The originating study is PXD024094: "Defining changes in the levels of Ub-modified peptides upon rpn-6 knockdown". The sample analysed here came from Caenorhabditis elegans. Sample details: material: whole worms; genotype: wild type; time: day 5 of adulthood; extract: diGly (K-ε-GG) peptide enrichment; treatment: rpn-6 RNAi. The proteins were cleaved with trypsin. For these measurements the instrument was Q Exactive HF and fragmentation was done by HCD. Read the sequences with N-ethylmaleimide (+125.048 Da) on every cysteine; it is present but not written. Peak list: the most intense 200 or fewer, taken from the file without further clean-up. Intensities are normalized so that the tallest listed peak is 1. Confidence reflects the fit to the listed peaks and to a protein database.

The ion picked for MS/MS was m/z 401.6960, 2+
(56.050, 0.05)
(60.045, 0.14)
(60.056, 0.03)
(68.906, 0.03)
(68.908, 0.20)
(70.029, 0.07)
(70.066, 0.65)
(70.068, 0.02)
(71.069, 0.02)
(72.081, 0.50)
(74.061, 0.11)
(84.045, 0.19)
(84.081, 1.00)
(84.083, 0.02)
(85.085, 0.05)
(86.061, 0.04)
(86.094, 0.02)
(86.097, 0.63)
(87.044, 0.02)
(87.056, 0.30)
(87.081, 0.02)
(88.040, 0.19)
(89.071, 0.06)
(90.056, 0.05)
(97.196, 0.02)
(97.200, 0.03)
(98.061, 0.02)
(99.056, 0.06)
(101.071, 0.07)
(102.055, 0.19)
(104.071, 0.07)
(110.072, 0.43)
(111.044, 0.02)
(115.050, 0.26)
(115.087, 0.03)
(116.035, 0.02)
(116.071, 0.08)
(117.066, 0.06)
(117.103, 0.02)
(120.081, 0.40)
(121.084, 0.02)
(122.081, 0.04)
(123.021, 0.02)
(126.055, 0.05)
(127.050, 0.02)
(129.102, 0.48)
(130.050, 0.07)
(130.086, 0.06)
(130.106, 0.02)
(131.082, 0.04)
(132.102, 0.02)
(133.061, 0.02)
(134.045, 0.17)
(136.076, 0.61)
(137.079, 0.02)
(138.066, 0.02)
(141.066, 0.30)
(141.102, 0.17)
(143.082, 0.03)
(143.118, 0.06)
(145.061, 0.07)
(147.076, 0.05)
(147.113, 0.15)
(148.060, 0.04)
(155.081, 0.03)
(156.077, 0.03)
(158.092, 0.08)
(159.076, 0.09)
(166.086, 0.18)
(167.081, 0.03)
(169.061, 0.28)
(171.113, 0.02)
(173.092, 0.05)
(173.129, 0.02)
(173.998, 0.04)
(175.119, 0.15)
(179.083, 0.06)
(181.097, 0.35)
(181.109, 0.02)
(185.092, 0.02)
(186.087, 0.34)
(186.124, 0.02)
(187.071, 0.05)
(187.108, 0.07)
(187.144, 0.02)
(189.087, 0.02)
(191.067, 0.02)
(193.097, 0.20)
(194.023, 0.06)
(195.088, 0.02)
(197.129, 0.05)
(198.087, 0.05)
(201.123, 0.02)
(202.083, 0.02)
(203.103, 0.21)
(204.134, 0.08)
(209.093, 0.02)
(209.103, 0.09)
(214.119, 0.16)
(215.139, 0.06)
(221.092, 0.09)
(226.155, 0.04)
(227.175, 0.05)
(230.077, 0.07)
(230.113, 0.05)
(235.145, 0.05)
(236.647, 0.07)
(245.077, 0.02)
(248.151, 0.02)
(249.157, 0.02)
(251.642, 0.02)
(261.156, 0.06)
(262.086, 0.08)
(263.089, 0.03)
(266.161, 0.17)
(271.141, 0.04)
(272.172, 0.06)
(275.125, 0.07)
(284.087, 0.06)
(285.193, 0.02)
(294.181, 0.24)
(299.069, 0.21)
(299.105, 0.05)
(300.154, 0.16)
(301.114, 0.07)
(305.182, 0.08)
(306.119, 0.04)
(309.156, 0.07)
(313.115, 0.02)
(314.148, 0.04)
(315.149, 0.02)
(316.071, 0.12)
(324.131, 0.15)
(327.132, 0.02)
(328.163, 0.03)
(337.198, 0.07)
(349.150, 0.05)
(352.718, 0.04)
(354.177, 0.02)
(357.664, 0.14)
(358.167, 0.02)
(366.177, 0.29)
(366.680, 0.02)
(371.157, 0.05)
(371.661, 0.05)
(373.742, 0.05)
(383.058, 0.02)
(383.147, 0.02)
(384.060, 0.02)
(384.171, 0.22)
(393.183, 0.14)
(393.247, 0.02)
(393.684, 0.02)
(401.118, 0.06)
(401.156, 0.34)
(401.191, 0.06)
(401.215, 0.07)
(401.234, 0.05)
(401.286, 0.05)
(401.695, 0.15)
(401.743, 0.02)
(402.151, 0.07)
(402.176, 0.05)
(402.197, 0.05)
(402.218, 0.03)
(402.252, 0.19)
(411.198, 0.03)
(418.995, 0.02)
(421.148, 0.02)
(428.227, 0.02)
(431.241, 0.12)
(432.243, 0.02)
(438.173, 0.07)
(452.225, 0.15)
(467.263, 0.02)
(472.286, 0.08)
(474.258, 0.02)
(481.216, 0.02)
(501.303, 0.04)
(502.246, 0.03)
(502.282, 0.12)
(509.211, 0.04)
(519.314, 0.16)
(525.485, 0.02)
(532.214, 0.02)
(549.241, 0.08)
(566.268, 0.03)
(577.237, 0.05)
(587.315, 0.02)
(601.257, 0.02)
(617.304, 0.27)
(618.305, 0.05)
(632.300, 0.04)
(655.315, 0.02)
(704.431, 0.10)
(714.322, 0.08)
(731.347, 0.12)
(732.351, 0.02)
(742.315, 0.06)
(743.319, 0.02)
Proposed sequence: ANDAFEK[Label:13C(6)15N(2)] [0.90]
Mods: a heavy SILAC label on K7 | Formula: C28[13C]6H51N7[15N]2O13 | Theoretical neutral mass: 801.3748 Da | Cleavages seen: 4 of 6 | Protein match: AMPK1_CBM domain-containing protein (CELE_F46H5.7, H2L049) | Taxon: Caenorhabditis elegans | Precursor neutral mass: 801.377 Da | Order not shown by the fragments: F5-K7
Peak identities: 120.081 (immonium F), 186.087 (b2), 87.056 (immonium N), 366.177 (y6(2+)), 169.061 (b2-NH3), 617.304 (y5), 102.055 (immonium E), 84.045 (immonium E-H2O), 88.040 (immonium D), 266.161 (y2-H2O), 300.154 (y5-H2O(2+)), 401.695 (p(2+)), 393.183 (p-NH3(2+)), 357.664 (y6-NH3(2+)), 431.241 (y3), 731.347 (y6), 502.282 (y4), 714.322 (y6-NH3), 158.092 (a2), 301.114 (b3), 309.156 (y5(2+)), 284.087 (b3-NH3), 618.305 (y5 13C), 732.351 (y6 13C), 251.642 (y4(2+)), 393.684 (p-NH3(2+) 13C), 121.084 (immonium F 13C), 366.680 (y6(2+) 13C), 432.243 (y3 13C), 358.167 (y6-NH3(2+) 13C)